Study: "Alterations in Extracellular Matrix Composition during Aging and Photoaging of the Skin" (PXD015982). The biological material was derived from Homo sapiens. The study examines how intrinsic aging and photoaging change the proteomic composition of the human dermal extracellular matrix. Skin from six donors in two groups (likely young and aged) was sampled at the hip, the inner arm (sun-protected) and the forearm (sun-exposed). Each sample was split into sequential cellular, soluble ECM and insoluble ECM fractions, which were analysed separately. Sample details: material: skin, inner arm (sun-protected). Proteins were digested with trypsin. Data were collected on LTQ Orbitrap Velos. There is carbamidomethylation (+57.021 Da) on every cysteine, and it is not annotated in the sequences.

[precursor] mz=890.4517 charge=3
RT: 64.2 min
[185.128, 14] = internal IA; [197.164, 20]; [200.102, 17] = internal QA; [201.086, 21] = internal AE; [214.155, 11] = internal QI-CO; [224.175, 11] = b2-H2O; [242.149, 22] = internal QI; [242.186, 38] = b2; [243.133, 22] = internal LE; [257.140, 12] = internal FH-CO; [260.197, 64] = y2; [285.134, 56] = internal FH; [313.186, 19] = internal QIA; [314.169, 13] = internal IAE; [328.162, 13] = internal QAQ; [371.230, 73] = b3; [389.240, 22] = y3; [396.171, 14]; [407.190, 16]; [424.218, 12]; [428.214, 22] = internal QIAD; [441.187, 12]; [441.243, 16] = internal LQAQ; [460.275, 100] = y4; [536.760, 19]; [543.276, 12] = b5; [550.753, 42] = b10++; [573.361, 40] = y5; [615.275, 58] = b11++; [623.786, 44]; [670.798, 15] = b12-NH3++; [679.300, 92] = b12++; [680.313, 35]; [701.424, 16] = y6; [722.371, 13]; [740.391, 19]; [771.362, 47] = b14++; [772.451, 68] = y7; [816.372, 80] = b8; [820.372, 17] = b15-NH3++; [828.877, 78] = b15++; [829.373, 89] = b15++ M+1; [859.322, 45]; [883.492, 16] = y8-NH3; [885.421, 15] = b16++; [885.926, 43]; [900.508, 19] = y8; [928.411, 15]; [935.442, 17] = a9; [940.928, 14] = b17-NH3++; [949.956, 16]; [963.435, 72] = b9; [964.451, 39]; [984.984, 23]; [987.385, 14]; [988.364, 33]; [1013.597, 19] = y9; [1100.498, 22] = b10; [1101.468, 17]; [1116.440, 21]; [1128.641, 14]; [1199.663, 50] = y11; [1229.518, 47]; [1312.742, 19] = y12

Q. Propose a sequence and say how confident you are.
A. KLEGDASDFHEQIADLQAQIAELK
Probability correct: 99%

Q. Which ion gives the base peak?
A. The annotation at m/z 460.275 is y4, which stands for the last 4 residues (AELK), charge 1+.

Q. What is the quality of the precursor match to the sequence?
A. Calc. m/z 890.4521, error -0.4 ppm.